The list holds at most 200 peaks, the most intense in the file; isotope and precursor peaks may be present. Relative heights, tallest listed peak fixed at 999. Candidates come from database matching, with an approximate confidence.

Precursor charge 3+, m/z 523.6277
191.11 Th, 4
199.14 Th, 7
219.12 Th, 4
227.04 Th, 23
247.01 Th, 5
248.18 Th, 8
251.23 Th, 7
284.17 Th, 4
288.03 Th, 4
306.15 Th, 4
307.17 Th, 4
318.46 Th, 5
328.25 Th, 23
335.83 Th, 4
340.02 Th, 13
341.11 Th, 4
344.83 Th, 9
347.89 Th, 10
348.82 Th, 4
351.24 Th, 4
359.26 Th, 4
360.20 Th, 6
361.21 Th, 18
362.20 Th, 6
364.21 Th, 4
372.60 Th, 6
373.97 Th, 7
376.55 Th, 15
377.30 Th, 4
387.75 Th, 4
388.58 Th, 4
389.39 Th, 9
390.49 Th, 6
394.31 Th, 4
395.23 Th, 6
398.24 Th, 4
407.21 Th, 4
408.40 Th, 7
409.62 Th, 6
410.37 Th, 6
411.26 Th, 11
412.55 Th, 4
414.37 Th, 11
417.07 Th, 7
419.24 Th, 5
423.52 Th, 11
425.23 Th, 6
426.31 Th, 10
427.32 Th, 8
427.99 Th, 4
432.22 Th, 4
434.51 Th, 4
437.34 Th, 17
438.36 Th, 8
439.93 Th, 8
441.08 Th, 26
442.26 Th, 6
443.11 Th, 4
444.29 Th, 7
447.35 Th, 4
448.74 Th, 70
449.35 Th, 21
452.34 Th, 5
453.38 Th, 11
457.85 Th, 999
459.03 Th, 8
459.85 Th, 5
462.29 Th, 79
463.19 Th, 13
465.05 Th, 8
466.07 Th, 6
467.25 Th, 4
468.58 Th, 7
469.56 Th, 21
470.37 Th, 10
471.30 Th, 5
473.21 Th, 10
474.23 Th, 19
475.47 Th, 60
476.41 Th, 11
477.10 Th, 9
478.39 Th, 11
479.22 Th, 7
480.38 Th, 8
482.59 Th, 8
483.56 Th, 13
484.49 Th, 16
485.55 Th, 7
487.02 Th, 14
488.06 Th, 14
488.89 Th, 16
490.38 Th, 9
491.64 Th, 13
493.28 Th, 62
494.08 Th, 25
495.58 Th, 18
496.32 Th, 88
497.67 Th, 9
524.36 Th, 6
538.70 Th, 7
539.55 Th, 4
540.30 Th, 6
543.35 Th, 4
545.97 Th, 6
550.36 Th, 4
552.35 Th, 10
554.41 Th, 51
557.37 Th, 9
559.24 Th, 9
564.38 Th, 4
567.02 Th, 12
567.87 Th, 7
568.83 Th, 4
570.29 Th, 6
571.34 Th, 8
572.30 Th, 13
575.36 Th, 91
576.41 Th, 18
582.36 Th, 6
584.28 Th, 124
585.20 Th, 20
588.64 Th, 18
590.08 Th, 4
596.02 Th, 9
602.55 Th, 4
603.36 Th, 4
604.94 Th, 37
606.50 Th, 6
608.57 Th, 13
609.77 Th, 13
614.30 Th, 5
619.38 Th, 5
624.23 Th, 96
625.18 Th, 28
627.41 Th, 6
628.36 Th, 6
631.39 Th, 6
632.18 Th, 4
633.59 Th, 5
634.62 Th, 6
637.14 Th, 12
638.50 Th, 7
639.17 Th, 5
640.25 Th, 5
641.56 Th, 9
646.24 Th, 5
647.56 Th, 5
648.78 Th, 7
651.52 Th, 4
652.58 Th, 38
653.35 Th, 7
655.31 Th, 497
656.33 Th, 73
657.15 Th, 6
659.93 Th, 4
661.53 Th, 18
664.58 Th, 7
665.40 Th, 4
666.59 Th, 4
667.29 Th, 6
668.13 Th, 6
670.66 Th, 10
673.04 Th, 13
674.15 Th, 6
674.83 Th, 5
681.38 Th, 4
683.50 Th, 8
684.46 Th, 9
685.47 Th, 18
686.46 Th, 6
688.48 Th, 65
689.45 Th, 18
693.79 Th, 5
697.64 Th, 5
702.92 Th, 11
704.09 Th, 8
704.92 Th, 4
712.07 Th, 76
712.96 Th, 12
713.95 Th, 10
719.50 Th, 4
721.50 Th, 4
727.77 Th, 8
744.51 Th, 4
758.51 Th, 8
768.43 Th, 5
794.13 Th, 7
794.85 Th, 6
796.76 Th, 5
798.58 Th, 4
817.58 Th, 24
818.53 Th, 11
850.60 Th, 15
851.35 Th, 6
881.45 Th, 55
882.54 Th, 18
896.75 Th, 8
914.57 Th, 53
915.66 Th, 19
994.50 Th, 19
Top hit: HIEGFAPELLTITK (99%)
Mods: none | Molecular formula: C73H117N17O21 | Theoretical neutral mass: 1567.8610 Da | Precursor error: +0.2 ppm | Explained intensity: 60% | Cleavages seen: 8 of 13 | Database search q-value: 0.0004 | Protein match: Proline--tRNA ligase (proS, Q600Q7) | Protein positions: 83-96 | Taxon: Mesomycoplasma hyopneumoniae | Stretches of unproven order: H1-F5, I12-T13
What each peak is: 457.85 [y8^2], 655.31 [b6], 584.28 [b5], 575.36 [y5], 462.29 [y4], 712.07 [b13^2], 656.33 [b6 iso1], 448.74 [y8-18^2], 688.48 [y6], 493.28 [y9^2], 881.45 [b8], 914.57 [y8], 554.41 [b10^2], 604.94 [b11^2], 441.08 [b8^2], 817.58 [y7], 328.25 [b6^2], 585.20 [b5 iso1], 915.66 [y8 iso1], 689.45 [y6 iso1], 882.54 [b8 iso1], 576.41 [y5 iso1], 463.19 [y4 iso1], 818.53 [y7 iso1]

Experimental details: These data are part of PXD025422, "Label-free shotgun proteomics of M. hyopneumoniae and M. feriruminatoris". Species listed for the study: Mesomycoplasma hyopneumoniae 232 and Mycoplasma feriruminatoris. Recorded for this sample: strain: 232; material: cells; medium: Hayflick medium without glucose with 0.5% sodium pyruvate; time: 48 h growth. Proteins were proteolysed with trypsin. Run on LTQ Orbitrap Velos, fragmented with CID. Fragments were measured at unit resolution, so match them within 0.5 m/z.